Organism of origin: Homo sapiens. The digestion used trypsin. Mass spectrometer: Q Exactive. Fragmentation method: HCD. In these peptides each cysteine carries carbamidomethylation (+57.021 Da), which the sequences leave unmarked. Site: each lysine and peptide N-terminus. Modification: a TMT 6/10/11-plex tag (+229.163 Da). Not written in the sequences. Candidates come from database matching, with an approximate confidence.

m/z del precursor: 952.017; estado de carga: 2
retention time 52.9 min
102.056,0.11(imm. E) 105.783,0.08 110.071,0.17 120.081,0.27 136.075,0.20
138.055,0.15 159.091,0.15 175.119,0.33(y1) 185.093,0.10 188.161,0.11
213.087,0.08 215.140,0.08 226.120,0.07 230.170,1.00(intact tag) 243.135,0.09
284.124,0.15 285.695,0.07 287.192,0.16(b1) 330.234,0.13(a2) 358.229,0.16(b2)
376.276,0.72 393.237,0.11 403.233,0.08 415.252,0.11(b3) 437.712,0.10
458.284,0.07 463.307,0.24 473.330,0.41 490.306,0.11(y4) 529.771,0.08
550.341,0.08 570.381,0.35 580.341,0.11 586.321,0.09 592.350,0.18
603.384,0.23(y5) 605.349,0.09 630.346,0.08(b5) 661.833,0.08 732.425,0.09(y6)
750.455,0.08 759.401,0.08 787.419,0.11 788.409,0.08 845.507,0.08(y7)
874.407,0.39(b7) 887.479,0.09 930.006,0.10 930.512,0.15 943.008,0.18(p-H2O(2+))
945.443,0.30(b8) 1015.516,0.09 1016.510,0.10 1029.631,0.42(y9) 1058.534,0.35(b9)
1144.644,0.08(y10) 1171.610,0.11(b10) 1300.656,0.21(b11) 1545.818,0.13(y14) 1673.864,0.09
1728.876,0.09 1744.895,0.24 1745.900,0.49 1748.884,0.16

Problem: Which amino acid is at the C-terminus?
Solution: Arginine, written R.

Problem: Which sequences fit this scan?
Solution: GAGTNEDALIEILTTR
Confidence: near certain

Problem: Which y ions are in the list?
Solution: y1, y4, y5, y6, y7, y9, y10 and y14.

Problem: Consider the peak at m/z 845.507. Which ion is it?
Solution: The ion observed at m/z 845.507 is y7. It represents the last 7 residues (IEILTTR), charge 1+.

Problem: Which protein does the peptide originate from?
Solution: Annexin A3 (ANXA3, P12429), residues 105 to 120.

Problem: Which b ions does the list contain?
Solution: b1, b2, b3, b5, b7, b8, b9, b10 and b11.